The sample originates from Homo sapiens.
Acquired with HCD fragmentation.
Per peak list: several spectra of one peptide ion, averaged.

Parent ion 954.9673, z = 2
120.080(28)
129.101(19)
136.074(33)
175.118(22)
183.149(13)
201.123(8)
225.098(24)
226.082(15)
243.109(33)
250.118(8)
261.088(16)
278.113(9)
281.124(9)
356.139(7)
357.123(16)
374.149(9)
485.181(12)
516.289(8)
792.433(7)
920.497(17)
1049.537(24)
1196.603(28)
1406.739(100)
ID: QNMEPLFEQYINNLR (confidence 99%)
PTMs: none
Intensity explained: 86%
Bond coverage: 9 of 14
Interpreted peaks:
* 1406.739 = y11
* 136.074 = imm. Y
* 243.109 = b2
* 120.080 = imm. F
* 1196.603 = y9
* 1049.537 = y8
* 225.098 = b2-H2O
* 175.118 = y1
* 920.497 = y7
* 357.123 = b3-NH3
* 261.088 = int(ME)
* 226.082 = b2-NH3
* 485.181 = b4-H2O
* 374.149 = b3
* 516.289 = y4
* 356.139 = b3-H2O
* 792.433 = y6